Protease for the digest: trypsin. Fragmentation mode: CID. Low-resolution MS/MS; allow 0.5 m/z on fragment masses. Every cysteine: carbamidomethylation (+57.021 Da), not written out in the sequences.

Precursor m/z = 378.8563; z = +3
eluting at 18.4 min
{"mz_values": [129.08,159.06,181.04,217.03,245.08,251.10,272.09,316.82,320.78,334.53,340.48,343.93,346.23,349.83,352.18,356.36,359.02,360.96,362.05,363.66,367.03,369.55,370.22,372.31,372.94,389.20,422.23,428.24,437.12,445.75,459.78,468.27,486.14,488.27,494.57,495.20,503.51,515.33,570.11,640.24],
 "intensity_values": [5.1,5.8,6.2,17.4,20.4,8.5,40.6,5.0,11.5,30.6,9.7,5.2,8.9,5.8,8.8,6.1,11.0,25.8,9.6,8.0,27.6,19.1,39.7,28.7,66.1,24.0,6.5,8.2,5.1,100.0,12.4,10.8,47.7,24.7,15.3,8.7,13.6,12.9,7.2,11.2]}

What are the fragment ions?
y5 (640.24) | y5++ (320.78) | y6++ (389.20) | y7++ (445.75) | b2 (245.08) | b4 (495.20) | b5++ (316.82) | y1-H2O (129.08) | a2 (217.03) | p-H2O+++ (372.94)

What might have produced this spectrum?
DELHHQVEK (confidence 98%)

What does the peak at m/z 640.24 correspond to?
m/z 640.24 is labelled y5, which refers to the last 5 residues (HQVEK), charge 1+.

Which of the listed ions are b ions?
b2, b4 and b5.